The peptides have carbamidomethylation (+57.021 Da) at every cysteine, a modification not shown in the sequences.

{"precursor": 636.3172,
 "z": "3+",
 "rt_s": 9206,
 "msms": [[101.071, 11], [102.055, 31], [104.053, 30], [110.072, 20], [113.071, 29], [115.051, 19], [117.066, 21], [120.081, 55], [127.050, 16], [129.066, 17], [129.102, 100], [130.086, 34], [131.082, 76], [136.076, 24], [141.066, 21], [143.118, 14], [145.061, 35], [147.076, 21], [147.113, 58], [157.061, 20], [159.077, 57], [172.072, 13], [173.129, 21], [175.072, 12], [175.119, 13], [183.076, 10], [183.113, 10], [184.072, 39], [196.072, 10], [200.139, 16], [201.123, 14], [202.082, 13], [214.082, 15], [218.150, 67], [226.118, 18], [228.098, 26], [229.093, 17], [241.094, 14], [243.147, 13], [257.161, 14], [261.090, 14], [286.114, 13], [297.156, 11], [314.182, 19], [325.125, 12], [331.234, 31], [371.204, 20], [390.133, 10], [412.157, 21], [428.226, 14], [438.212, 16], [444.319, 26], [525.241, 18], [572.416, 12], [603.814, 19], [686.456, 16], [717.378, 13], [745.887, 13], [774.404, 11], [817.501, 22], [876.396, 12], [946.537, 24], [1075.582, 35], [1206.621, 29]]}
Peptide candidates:
  ASSGGGGGGLMEEMNKLLAK - 0.99
Mods: none | Formula: C78H135N23O28S2 | Calculated monoisotopic mass: 1905.9288 Da | Share of listed intensity explained: 70% | Backbone bonds with an ion: 14 of 19 | Protein match: Ena/VASP-like protein (EVL, Q9UI08) | Protein positions: 258-277 | Organism: Homo sapiens | Measured neutral mass: 1905.930 Da | Stretches of unproven order: A1-S2, S3-G5, G8-L10
Peak annotations: imm. E (102.055), imm. M (104.053), internal-GG (115.051), internal-SG-28 (117.066), internal-SG-18 (127.050), y1-18 (129.102), y1-17 (130.086), a2 (131.082), b2-18 (141.066), internal-SG (145.061), internal-SS-28 (147.076), y1 (147.113), internal-SS-18 (157.061), b2 (159.077), internal-GGG (172.072), internal-SS (175.072), internal-SGG-18 (184.072), y2-18 (200.139), y2-17 (201.123), internal-SGG (202.082), y2 (218.150), b3-18 (228.098), internal-GGGG (229.093), internal-NK (243.147), internal-ME (261.090), y3 (331.234), internal-MEE (390.133), y4 (444.319), y5 (572.416), y10^2 (603.814), y6 (686.456), y13^2 (717.378), y14^2 (745.887), y15^2 (774.404), y7 (817.501), y8 (946.537), y9 (1075.582), y10 (1206.621)

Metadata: Taxonomy: Homo sapiens. Experimental condition: material: peripheral blood mononuclear cells; treatment: inflammatory stimulation; extract: nuclear proteins; method: Q Exactive LC-MS/MS. Digestion was done with trypsin. The fragmentation method was HCD.